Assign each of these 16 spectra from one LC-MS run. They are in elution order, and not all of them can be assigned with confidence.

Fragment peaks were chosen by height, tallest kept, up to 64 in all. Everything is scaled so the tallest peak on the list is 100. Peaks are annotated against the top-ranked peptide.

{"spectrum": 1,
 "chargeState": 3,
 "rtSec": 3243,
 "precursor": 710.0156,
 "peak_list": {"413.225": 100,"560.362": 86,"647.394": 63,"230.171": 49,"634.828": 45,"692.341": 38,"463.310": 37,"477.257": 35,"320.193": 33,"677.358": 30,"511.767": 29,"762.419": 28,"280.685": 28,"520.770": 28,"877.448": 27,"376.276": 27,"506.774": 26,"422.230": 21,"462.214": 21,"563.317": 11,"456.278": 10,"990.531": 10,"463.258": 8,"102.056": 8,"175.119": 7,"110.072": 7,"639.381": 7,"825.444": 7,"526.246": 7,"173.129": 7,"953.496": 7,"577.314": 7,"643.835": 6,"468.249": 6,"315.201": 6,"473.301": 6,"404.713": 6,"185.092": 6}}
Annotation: SP internal 185.092, tag ion 230.171, y3^2 280.685, b4-H3PO4^2 320.193, y1 376.276, b6-H3PO4^2 413.225, b2-NH3 456.278, b6^2 462.214, y2 463.310, b2 473.301, b7-H3PO4^2 477.257, b8-H3PO4^2 520.770, b7^2 526.246, y3 560.362, b9-H3PO4^2 577.314, b10-H3PO4^2 634.828, b4-H3PO4 639.381, y4 647.394, precursor-H3PO4^3 677.358, b11-H3PO4^2 692.341, y5 762.419, b6-H3PO4 825.444, y6 877.448, b7-H3PO4 953.496, y7 990.531
Ranking:
* [TMT6plex]-RSPS[Phospho]ADQSLDDSPSK[TMT6plex]: 0.95
* [TMT6plex]-RS[Phospho]PSADQSLDDSPSK[TMT6plex]: 0.05
Same sequence; the site is what is uncertain.
Modifications: a TMT 6/10/11-plex tag on the N-terminus, phosphorylation on S4 and a TMT 6/10/11-plex tag on K15
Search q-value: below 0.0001
From protein: Potassium voltage-gated channel subfamily KQT member 2 (Kcnq2, Q9Z351)
Protein positions: 437-451
Species: Mus musculus

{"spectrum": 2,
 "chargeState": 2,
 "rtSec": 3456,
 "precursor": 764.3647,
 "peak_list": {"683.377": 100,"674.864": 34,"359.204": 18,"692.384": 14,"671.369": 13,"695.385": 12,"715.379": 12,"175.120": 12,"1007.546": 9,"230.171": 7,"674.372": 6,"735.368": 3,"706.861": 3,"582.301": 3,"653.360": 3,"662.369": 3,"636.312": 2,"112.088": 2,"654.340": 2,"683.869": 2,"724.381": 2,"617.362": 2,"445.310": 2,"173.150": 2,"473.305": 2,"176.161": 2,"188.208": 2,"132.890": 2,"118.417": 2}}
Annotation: immonium R-NH3 112.088, y1 175.120, tag ion 230.171, y3 359.204, a2 445.310, b2 473.305, y6-H3PO4 582.301, b4-CH4SO 671.369, y7-H3PO4 695.385, precursor-H3PO4^2 715.379, b4 735.368
Ranking:
* [TMT6plex]-SRM[Oxidation]DLPGS[Phospho]PSR: 0.98
Modifications: a TMT 6/10/11-plex tag on the N-terminus, oxidation on M3 and phosphorylation on S8
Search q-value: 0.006
From protein: Tau-tubulin kinase 1 (Ttbk1, Q6PCN3)
Protein positions: 477-487
Species: Mus musculus

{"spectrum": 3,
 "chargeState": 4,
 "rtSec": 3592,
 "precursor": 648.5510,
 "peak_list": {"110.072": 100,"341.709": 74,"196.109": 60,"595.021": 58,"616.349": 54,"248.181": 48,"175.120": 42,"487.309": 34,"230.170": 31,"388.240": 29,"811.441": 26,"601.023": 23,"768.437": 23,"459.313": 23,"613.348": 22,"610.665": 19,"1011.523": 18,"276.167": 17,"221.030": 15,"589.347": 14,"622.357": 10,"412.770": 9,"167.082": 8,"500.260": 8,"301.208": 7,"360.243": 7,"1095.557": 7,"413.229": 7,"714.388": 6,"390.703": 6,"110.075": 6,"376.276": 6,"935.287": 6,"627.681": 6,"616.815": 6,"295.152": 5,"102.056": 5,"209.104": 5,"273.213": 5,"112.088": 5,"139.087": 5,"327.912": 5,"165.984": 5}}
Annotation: immonium E 102.056, immonium H 110.072, immonium R-NH3 112.088, y1 175.120, tag ion 230.170, a1 273.213, y2-NH3 295.152, b1 301.208, a2 360.243, b2 388.240, y3 413.229, a3 459.313, b3 487.309, y4 500.260, y5 613.348, y6 714.388, y7 811.441, y9 1011.523
Ranking:
* [TMT6plex]-ASVGS[Phospho]PGGSSEAHM[Oxidation]AEPTLSTHR: 0.80

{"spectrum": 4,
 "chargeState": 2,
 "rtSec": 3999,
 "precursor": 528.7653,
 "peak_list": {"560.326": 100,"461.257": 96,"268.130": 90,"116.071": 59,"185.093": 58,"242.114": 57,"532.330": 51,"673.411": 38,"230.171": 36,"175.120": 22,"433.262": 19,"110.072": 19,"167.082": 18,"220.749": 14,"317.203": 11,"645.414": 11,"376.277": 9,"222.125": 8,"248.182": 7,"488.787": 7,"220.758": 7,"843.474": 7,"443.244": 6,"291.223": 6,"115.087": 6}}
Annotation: y1 116.071, y2-H3PO4 185.093, tag ion 230.171, b1 317.203, a3 433.262, b3-H2O 443.244, b3 461.257, a4 532.330, b4 560.326, a5 645.414, b5 673.411, b7-H3PO4 843.474
Ranking:
* [TMT6plex]-SGSVLTS[Phospho]P: 0.98
Modifications: a TMT 6/10/11-plex tag on the N-terminus and phosphorylation on S7
From protein: Protein FAM76B (Fam76b, Q80XP8)
Protein positions: 332-339
Species: Mus musculus

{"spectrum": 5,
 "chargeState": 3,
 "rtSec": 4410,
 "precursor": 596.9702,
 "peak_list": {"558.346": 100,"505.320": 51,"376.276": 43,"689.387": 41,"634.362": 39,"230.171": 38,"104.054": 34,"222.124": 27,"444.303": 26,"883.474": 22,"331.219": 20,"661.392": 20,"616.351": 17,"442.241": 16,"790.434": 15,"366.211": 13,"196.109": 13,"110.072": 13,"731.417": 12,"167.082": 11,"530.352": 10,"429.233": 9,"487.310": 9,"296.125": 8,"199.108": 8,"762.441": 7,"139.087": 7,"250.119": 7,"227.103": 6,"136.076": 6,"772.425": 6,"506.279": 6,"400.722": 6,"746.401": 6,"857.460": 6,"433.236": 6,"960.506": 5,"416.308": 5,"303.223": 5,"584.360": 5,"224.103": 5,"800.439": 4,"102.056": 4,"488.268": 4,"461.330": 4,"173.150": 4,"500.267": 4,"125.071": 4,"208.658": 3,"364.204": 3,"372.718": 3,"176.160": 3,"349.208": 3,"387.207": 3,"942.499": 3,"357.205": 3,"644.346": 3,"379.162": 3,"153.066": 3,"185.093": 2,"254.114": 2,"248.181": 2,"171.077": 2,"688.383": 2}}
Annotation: immonium E 102.056, immonium M 104.054, PE-CO internal 199.108, PE internal 227.103, tag ion 230.171, a1 303.223, b1 331.219, y4-H2O^2 357.205, y4^2 366.211, y1 376.276, y5-H3PO4^2 400.722, a2 416.308, b2 444.303, y2-H2O 487.310, y2 505.320, a3 530.352, b3 558.346, y3-H2O 616.351, y3 634.362, a4 661.392, b4 689.387, y4 731.417, a5 762.441, b5-H2O 772.425, b5 790.434, y5-H3PO4 800.439, b7-H3PO4 960.506
Ranking:
* [TMT6plex]-TLNMTTS[Phospho]PEEK[TMT6plex]: 0.98
Modifications: a TMT 6/10/11-plex tag on the N-terminus, phosphorylation on S7 and a TMT 6/10/11-plex tag on K11
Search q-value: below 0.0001
From protein: GMP synthase [glutamine-hydrolyzing] (Gmps, Q3THK7)
Protein positions: 326-336
Species: Mus musculus

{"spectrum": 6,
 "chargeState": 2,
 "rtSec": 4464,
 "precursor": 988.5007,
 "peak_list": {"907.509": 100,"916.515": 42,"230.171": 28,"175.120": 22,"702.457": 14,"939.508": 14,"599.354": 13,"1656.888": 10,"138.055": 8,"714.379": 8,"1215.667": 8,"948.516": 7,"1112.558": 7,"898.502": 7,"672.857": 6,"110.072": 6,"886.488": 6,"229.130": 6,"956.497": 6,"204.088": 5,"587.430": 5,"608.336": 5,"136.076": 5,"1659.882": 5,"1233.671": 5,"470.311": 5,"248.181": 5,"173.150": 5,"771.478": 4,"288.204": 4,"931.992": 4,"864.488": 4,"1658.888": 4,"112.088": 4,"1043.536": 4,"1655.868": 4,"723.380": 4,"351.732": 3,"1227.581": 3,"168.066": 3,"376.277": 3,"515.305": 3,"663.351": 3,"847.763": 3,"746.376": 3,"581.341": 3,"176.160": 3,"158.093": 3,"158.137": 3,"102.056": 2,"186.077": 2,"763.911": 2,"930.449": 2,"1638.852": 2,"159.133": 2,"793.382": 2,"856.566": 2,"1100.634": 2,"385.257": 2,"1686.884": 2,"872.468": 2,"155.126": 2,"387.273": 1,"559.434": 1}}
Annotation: immonium E 102.056, immonium R-NH3 112.088, y1-NH3 158.093, y1 175.120, tag ion 230.171, y2 288.204, y3 387.273, y4-CH4SO 470.311, a1 559.434, b1 587.430, y5-CH4SO 599.354, b7-H3PO4^2 608.336, y5 663.351, b8-H3PO4^2 672.857, b2 702.457, y6-CH4SO 714.379, b9-H3PO4^2 746.376, b3-H3PO4 771.478, precursor-H3PO4^2 939.508, precursor-CH4SO^2 956.497, y9-CH4SO 1043.536, b6-H3PO4 1100.634, b7-H3PO4 1215.667
Ranking:
* [TMT6plex]-K[TMT6plex]DS[Phospho]ISEDEM[Oxidation]VLR: 0.80
* [TMT6plex]-K[TMT6plex]DSIS[Phospho]EDEM[Oxidation]VLR: 0.20
Same sequence; the site is what is uncertain.
From protein: WD and tetratricopeptide repeats protein 1 (Wdtc1, Q80ZK9)
Protein positions: 509-520
Species: Mus musculus

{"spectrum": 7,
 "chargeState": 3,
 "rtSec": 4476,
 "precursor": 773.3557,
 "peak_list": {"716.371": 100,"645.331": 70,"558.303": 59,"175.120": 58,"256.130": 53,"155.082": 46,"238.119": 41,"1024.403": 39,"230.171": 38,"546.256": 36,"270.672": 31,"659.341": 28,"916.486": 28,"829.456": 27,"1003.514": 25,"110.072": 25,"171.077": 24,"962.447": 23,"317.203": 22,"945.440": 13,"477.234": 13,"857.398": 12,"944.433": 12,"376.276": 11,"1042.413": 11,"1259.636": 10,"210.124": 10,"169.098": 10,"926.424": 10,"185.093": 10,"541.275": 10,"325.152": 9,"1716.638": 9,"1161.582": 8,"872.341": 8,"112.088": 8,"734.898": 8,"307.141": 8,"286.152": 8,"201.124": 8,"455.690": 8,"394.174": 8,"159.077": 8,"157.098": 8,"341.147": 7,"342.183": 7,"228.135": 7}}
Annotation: immonium R-NH3 112.088, PG internal 155.082, SP-CO internal 157.098, GT internal 159.077, PA internal 169.098, y1 175.120, SP internal 185.093, SL internal 201.124, tag ion 230.171, PGT-H2O internal 238.119, PGT internal 256.130, y2-NH3 286.152, b1 317.203, b2 477.234, y5-NH3 541.275, b3-H3PO4 546.256, y5 558.303, y6 645.331, b4-H3PO4 659.341, y7 716.371, y8 829.456, b5 872.341, y9 916.486, b7-H3PO4 962.447, y10 1003.514, b7-H2O 1042.413, y12 1161.582
Ranking:
* [TMT6plex]-SC[Carbamidomethyl]S[Phospho]IDTSPGTSSLASPASQR: 0.98
Modifications: a TMT 6/10/11-plex tag on the N-terminus, carbamidomethylation on C2 and phosphorylation on S3
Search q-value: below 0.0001
From protein: LIM domain kinase 1 (Limk1, P53668)
Protein positions: 296-315
Species: Mus musculus

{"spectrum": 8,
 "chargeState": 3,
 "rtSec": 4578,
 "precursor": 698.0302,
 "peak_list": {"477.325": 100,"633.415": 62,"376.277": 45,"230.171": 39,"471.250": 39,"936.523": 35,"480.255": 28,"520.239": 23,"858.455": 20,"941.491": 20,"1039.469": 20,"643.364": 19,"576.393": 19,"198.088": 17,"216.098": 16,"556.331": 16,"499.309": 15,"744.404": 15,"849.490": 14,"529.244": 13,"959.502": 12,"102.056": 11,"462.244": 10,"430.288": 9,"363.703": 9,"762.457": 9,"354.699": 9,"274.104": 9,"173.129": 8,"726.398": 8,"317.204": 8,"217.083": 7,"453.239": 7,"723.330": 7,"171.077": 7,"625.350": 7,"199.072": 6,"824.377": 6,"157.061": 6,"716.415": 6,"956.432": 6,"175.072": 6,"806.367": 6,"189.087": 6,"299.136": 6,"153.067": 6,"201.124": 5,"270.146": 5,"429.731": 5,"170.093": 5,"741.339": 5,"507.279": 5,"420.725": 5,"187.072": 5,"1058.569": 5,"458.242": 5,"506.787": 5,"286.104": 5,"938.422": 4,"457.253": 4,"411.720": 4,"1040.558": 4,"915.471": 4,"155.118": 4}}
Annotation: immonium E 102.056, SS-H2O internal 157.061, ST-H2O internal 171.077, TV-CO internal 173.129, SS internal 175.072, EG internal 187.072, ST internal 189.087, TN-H2O internal 198.088, SE-H2O internal 199.072, TV internal 201.124, TN internal 216.098, SE internal 217.083, tag ion 230.171, SEG internal 274.104, b1 317.204, y1 376.277, b2 430.288, y2 477.325, b3-H3PO4 499.309, b4-H3PO4 556.331, y3 576.393, y4 633.415, b5-H3PO4 643.364, b5-H2O 723.330, b5 741.339, b6-H3PO4 744.404, y5 762.457, b6-H2O 824.377, y6 849.490, b7-H3PO4 858.455, y7 936.523, b7-H2O 938.422, b7 956.432, b8-H3PO4 959.502, b8-H2O 1039.469, b9-H3PO4 1058.569
Ranking:
* [TMT6plex]-SLS[Phospho]GSTNTVSSEGVTK[TMT6plex]: 0.98
Modifications: a TMT 6/10/11-plex tag on the N-terminus, phosphorylation on S3 and a TMT 6/10/11-plex tag on K16
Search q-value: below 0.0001
From protein: Syntaxin-binding protein 5-like (Stxbp5l, Q5DQR4)
Protein positions: 588-603
Species: Mus musculus

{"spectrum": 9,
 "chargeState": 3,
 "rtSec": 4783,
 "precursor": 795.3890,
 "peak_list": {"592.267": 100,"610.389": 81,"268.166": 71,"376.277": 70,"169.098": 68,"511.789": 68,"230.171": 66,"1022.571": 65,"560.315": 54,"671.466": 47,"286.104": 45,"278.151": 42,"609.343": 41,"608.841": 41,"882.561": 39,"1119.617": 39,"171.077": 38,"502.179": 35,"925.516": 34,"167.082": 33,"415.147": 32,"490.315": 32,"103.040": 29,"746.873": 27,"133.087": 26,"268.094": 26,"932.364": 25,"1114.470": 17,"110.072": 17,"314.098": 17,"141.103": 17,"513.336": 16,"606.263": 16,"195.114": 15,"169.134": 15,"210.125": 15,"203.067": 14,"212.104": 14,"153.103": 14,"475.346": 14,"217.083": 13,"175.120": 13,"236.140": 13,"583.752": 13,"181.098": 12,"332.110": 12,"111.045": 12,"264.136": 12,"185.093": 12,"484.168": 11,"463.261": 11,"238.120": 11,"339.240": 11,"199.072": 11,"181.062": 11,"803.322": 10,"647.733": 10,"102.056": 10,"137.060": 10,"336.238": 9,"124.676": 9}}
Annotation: a1 102.056, immonium H 110.072, b2-H2O 199.072, b2 217.083, tag ion 230.171, PAV internal 268.166, b3-H2O 314.098, b3 332.110, y1 376.277, b4-H2O 415.147, y6^2 463.261, b5-H3PO4 502.179, y7^2 511.789, y2 513.336, y8^2 560.315, y9^2 608.841, y9^2 iso1 609.343, y3 610.389, y6 925.516, y7 1022.571, y8 1119.617
Ranking:
* [Acetyl]-SSDTS[Phospho]PAVVTTPPPPSMPHK[TMT6plex]: 0.50
* [Acetyl]-SSDT[Phospho]SPAVVTTPPPPSMPHK[TMT6plex]: 0.25
* [Acetyl]-SSDTSPAVVTT[Phospho]PPPPSMPHK[TMT6plex]: 0.10
* [Acetyl]-SSDTSPAVVT[Phospho]TPPPPSMPHK[TMT6plex]: 0.05
Same sequence; the site is what is uncertain.
From protein: Gamma-adducin (Add3, Q9QYB5)
Protein positions: 2-21
Species: Mus musculus

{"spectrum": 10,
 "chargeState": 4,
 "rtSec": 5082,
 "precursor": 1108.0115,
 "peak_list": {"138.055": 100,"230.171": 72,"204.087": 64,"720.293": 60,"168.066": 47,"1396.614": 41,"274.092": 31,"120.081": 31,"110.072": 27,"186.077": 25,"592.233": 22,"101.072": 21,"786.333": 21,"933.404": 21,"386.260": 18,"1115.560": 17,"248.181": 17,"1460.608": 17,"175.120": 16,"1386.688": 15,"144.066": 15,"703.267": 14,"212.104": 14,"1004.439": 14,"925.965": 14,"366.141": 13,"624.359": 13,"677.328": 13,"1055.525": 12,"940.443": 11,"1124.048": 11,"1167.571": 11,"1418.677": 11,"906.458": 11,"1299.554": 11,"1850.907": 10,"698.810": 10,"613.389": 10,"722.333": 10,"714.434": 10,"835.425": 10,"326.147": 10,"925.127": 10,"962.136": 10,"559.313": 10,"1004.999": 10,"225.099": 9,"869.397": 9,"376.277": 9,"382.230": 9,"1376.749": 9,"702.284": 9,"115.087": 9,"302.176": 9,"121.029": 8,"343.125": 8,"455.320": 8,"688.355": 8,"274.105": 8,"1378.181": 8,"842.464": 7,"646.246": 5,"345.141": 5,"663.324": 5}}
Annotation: immonium Q 101.072, immonium H 110.072, immonium F 120.081, y1 175.120, tag ion 230.171, TGD internal 274.105, SHT internal 326.147, ATGD internal 345.141, b3-H3PO4 559.313, y4 592.233, GTPK[TMT6plex] internal 613.389, b4-H3PO4 688.355, y5-NH3 703.267, y5 720.293, b4-CH4SO 722.333, b4 786.333, b5-H3PO4 835.425, b5-CH4SO 869.397, b6-H3PO4 906.458, b5 933.404, b6-CH4SO 940.443, b6 1004.439, y11-CH4SO 1299.554, y24-CH4SO^2 1386.688, y12-CH4SO 1396.614, y24^2 1418.677, y12 1460.608
Ranking:
* [TMT6plex]-M[Oxidation]S[Phospho]LEFATGDSTQPNGGLSHTGTPK[TMT6plex]PPGVQM[Oxidation]DQPC[Carbamidomethyl]C[Carbamidomethyl]R: 0.90
Modifications: a TMT 6/10/11-plex tag on the N-terminus, oxidation on M1, phosphorylation on S2, a TMT 6/10/11-plex tag on K24, oxidation on M30, carbamidomethylation on C34 and carbamidomethylation on C35
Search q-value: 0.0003
From protein: Endophilin-A1 (Sh3gl2, Q62420)
Protein positions: 261-296
Species: Mus musculus

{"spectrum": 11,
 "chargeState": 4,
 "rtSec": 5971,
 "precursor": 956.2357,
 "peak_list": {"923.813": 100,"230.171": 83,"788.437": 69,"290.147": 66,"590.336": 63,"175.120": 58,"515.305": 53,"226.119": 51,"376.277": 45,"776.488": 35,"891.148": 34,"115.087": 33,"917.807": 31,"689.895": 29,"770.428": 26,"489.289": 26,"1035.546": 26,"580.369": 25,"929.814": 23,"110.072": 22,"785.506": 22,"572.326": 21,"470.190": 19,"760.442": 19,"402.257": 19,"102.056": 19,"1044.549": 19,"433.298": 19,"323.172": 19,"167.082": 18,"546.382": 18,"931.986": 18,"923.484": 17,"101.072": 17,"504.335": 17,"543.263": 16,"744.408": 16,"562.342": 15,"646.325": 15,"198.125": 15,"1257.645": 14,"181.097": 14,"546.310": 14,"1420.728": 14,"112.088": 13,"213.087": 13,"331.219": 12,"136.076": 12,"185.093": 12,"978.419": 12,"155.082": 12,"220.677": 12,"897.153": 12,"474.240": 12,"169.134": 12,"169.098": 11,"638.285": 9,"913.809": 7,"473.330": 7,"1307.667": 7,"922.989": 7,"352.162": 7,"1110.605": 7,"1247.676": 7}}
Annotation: immonium Q 101.072, immonium E 102.056, immonium R-NH3 112.088, y1 175.120, tag ion 230.171, y2 290.147, PPQ internal 323.172, b1 331.219, b2 402.257, b3 489.289, a4 562.342, b4-H2O 572.326, b4 590.336, y12^2 689.895, a6 760.442, b6-H2O 770.428, b6 788.437, y17-H3PO4^2 922.989, y19-H3PO4^2 1035.546, b9 1110.605
Ranking:
* [TMT6plex]-TASTPTPPQTGGSLEPQPNGES[Phospho]PQVAVIIRPDDR: 0.55
* [TMT6plex]-TASTPTPPQTGGS[Phospho]LEPQPNGESPQVAVIIRPDDR: 0.20
* [TMT6plex]-TASTPTPPQT[Phospho]GGSLEPQPNGESPQVAVIIRPDDR: 0.10
Same sequence; the site is what is uncertain.
From protein: Eukaryotic translation initiation factor 4 gamma 1 (Eif4g1, Q6NZJ6)
Protein positions: 209-242
Species: Mus musculus

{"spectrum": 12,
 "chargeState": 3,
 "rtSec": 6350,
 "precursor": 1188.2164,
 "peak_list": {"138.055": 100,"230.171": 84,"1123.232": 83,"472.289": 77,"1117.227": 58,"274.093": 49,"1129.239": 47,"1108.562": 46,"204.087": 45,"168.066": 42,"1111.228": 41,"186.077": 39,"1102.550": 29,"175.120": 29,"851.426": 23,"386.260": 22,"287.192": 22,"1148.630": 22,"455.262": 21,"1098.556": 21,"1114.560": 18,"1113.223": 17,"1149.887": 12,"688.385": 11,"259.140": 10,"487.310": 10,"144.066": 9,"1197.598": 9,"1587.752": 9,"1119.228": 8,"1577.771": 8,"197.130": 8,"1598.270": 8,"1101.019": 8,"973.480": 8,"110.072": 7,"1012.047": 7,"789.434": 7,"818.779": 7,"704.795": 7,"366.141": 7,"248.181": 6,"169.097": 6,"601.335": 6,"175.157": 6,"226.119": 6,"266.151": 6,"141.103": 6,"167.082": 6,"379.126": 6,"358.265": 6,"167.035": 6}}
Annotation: y1 175.120, tag ion 230.171, y2-NH3 259.140, b1 287.192, a2 358.265, b2 386.260, y4-NH3 455.262, y4 472.289, b3 487.310, y5 601.335, b5 688.385, b6 789.434, y7 851.426, b8-H3PO4 973.480, y10 1148.630, y20-H3PO4^2 1197.598, y14 1577.771
Ranking:
* [TMT6plex]-GVTSNTS[Phospho]DS[Phospho]ESSSK[TMT6plex]GQEDAILSYEPVTR: 0.35
* [TMT6plex]-GVTSNTS[Phospho]DSES[Phospho]SSK[TMT6plex]GQEDAILSYEPVTR: 0.10
* [TMT6plex]-GVTSNTS[Phospho]DSESS[Phospho]SK[TMT6plex]GQEDAILSYEPVTR: 0.10
* [TMT6plex]-GVTSNTS[Phospho]DSESSS[Phospho]K[TMT6plex]GQEDAILSYEPVTR: 0.10
Same sequence; the site is what is uncertain.

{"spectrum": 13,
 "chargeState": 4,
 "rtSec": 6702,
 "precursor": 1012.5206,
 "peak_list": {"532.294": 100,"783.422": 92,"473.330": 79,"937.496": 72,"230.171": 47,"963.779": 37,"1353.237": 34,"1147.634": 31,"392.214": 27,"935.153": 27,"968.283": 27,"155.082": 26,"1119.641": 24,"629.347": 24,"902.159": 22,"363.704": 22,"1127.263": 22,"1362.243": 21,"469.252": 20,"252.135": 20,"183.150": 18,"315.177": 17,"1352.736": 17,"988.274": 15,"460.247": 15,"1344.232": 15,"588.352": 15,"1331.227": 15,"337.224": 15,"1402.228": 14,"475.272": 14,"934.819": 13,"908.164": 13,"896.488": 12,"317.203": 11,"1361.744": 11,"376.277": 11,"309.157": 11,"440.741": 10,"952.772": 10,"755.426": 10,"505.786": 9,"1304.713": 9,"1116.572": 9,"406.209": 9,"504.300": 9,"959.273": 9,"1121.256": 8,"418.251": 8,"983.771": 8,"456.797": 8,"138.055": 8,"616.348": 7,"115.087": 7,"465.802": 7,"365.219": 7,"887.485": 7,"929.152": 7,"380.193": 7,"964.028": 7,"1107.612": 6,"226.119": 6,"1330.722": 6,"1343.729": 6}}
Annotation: tag ion 230.171, GPP internal 252.135, GGPP internal 309.157, b1 317.203, PGPL internal 365.219, y1 376.277, PGPQ internal 380.193, PPGPG internal 406.209, b2 418.251, y6-H3PO4^2 456.797, y2 473.330, b3 475.272, a4 504.300, y6^2 505.786, b4 532.294, b5 629.347, a7 755.426, b7 783.422, b9 937.496, a11 1119.641, b11 1147.634
Ranking:
* [TMT6plex]-STGGPPGPGPLPGPQGLSSSSGS[Phospho]RELLGAELRTS[Phospho]PK[TMT6plex]: 0.20
* [TMT6plex]-STGGPPGPGPLPGPQGLS[Phospho]SSSGSRELLGAELRTS[Phospho]PK[TMT6plex]: 0.15
* [TMT6plex]-STGGPPGPGPLPGPQGLSSSS[Phospho]GSRELLGAELRTS[Phospho]PK[TMT6plex]: 0.15
* [TMT6plex]-STGGPPGPGPLPGPQGLSSS[Phospho]SGSRELLGAELRTS[Phospho]PK[TMT6plex]: 0.15
Same sequence; the site is what is uncertain.

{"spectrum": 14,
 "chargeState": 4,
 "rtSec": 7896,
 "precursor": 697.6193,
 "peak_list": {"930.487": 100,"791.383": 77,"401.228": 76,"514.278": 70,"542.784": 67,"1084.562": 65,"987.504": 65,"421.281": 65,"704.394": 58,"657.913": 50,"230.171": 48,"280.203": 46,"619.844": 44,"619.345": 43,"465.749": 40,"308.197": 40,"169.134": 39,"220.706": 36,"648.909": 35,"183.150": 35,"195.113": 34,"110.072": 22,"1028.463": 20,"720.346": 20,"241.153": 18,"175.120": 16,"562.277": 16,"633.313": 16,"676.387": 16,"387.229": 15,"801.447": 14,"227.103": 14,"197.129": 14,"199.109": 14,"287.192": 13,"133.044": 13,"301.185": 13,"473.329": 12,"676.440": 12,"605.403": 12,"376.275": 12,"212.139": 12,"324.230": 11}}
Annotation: immonium C(cam) 133.044, y1 175.120, tag ion 230.171, b1 287.192, PPI internal 308.197, PIL internal 324.230, PPIL internal 421.281, y11^2 542.784, y5 562.277, PPILLA internal 605.403, y6 633.313, b6-H3PO4 704.394, y7 720.346, y8 791.383, b7-H3PO4 801.447, b8-H3PO4 930.487, y10 987.504, b8 1028.463, y11 1084.562
Ranking:
* [TMT6plex]-GPPPGS[Phospho]PEPPILLAAPPVASAC[Carbamidomethyl]LGGR: 0.90
Modifications: a TMT 6/10/11-plex tag on the N-terminus, phosphorylation on S6 and carbamidomethylation on C22
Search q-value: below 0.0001
From protein: Microtubule cross-linking factor 1 (Mtcl1, Q3UHU5)
Protein positions: 250-275
Species: Mus musculus

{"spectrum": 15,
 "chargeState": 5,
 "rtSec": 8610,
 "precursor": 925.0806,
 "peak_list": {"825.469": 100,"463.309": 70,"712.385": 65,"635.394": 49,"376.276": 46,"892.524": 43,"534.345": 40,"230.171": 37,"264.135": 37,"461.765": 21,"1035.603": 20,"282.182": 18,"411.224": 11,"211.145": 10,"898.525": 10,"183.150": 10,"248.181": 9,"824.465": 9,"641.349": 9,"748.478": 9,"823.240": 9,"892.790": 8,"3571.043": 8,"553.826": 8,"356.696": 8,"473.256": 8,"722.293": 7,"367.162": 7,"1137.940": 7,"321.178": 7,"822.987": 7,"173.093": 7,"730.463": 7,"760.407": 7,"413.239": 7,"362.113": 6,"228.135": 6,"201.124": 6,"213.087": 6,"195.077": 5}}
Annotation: TA internal 173.093, LP-CO internal 183.150, TV internal 201.124, LP internal 211.145, NL internal 228.135, tag ion 230.171, ALP internal 282.182, PPS[Phospho] internal 362.113, y1 376.276, PLAE internal 411.224, y2 463.309, b2 473.256, y3 534.345, y4 635.394, b4 641.349, b5 712.385, y5-H2O 730.463, y5 748.478, b6 825.469, b8 1035.603
Ranking:
* [TMT6plex]-DQPAALPLAEETANLPPS[Phospho]PPPSPASEQTATVEEDLLTASK[TMT6plex]: 0.35
* [TMT6plex]-DQPAALPLAEETANLPPSPPPS[Phospho]PASEQTATVEEDLLTASK[TMT6plex]: 0.30
* [TMT6plex]-DQPAALPLAEETANLPPSPPPSPAS[Phospho]EQTATVEEDLLTASK[TMT6plex]: 0.05
* [TMT6plex]-DQPAALPLAEETANLPPSPPPSPASEQTAT[Phospho]VEEDLLTASK[TMT6plex]: 0.05
Same sequence; the site is what is uncertain.

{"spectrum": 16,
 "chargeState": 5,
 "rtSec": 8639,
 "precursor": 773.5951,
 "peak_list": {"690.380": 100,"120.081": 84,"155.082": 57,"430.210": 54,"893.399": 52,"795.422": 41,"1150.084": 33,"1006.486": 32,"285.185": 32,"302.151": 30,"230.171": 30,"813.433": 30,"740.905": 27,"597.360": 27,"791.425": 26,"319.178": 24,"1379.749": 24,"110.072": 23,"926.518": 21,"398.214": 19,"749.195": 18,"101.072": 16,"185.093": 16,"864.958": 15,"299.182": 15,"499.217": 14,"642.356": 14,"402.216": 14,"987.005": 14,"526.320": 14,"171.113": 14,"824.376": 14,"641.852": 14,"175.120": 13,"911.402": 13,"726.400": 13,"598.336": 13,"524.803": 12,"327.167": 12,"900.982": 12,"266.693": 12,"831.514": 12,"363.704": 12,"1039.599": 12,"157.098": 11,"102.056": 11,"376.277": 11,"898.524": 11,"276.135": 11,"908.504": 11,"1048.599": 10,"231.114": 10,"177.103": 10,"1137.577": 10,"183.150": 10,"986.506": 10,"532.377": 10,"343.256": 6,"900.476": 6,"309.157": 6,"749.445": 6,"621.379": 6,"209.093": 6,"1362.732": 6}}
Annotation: immonium Q 101.072, immonium E 102.056, immonium F 120.081, PG internal 155.082, PS-CO internal 157.098, y1 175.120, PS internal 185.093, tag ion 230.171, y2^2 266.693, FQ internal 276.135, PGF internal 302.151, QPT-H2O internal 309.157, QPT internal 327.167, b1 343.256, PGFQ internal 430.210, PTQGD internal 499.217, y8^2 524.803, b4-H3PO4 526.320, y2 532.377, b5-H3PO4 597.360, y9^2 598.336, y10^2 641.852, y10^2 iso1 642.356, y11^2 690.380, b6-H3PO4 726.400, y12^2 740.905, y13^2 791.425, b7-H3PO4 813.433, b6 824.376, y14^2 864.958, b7-H2O 893.399, y15^2 900.476, y15^2 iso1 900.982, b7 911.402, b8-H3PO4 926.518, y17^2 986.506, y17^2 iso1 987.005, b8-H2O 1006.486, b9-H3PO4 1039.599, y8 1048.599, b9 1137.577, y11-NH3 1362.732, y11 1379.749
Ranking:
* [TMT6plex]-LGGS[Phospho]AESLIPGFQPTQGDAFTTPSFSAGTAEK[TMT6plex]R: 0.99
Modifications: a TMT 6/10/11-plex tag on the N-terminus, phosphorylation on S4 and a TMT 6/10/11-plex tag on K32
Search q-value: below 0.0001
From protein: AP2-associated protein kinase 1 (Aak1, Q3UHJ0)
Protein positions: 726-758
Species: Mus musculus

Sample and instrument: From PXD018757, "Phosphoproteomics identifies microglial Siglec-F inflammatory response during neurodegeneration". The sample comes from Mus musculus. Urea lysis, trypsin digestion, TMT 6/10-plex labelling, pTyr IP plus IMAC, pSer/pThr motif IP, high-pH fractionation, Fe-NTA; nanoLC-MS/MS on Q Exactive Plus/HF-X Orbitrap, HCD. Recorded for this sample: method: TMT labelled, phosphopeptide enrichment, LC-MS/MS. enzyme=trypsin. Fragmentation = HCD.